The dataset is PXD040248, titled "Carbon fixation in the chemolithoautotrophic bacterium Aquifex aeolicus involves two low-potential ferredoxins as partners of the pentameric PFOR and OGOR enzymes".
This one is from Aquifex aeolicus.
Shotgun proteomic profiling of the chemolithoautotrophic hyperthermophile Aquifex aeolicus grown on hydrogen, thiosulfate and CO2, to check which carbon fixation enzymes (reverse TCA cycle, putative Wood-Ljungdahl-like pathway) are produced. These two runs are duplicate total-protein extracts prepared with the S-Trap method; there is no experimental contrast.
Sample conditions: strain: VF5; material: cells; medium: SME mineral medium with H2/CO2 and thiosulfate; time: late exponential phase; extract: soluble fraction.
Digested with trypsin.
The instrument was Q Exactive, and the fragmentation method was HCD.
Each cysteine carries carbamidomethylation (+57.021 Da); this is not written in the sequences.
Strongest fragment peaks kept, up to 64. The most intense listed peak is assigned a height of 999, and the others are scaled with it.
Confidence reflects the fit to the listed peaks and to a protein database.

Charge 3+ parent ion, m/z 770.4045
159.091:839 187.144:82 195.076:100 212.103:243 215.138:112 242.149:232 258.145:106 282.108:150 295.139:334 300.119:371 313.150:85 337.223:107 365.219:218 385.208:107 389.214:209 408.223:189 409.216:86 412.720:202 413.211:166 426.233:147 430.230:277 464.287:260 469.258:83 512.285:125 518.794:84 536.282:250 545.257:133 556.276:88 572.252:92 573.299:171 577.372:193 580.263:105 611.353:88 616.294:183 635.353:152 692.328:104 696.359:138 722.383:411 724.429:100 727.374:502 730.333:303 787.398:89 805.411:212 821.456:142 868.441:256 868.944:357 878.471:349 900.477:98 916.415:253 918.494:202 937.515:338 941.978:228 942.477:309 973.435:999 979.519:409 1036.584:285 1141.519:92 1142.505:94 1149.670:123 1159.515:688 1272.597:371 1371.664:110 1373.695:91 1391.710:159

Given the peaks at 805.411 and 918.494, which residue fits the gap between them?
Delta = 113.083; match: leucine or isoleucine (L/I) (residue mass 113.084).

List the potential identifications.
IQFTSDLLPSDITGVSVFNQK, 99%

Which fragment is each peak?
b_2 242.149
y_2-NH3 258.145
internal PSD-H2O 282.108
internal PSD 300.119
b_3 389.214
y_4 536.282
y_5 635.353
b_6 692.328
y_13 2+ 696.359
y_6 722.383
b_7-H2O 787.398
b_7 805.411
y_7 821.456
y_8 878.471
b_8-H2O 900.477
b_8 918.494
y_9 979.519
y_13-H2O 1373.695
y_13 1391.710

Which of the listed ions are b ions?
b2, b3, b6, b7 and b8.

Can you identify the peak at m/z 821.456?
m/z 821.456 corresponds to y_7, i.e. the last 7 residues (VSVFNQK), charge 1+.

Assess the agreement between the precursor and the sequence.
The error is -1.5 ppm relative to the theoretical m/z of 770.4056.